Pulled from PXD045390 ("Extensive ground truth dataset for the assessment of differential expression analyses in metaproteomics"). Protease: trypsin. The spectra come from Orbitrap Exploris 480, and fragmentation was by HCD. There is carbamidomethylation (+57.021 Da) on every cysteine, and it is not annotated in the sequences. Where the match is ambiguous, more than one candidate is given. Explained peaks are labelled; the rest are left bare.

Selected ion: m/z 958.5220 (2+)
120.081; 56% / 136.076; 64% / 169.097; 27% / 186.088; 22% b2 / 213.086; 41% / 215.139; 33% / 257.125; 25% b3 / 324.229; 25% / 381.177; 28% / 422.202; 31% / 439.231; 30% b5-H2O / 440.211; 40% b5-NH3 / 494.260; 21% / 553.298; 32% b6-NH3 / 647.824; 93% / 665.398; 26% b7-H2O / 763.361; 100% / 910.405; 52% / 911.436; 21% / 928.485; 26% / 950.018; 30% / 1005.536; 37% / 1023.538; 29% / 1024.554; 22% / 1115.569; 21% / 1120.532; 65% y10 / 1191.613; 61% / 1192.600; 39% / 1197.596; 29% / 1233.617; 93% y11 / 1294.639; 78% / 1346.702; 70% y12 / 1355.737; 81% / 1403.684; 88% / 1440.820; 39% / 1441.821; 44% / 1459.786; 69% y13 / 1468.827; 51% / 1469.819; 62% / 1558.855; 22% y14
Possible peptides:
1. QGATVLLLDDLTSDVLDK, fairly confident
Modifications: none | Formula: C83H142N20O31 | Explained intensity: 27% | Precursor neutral mass: 1915.029 Da | Order not fixed by the main ion series: Q1-G2, D9-K18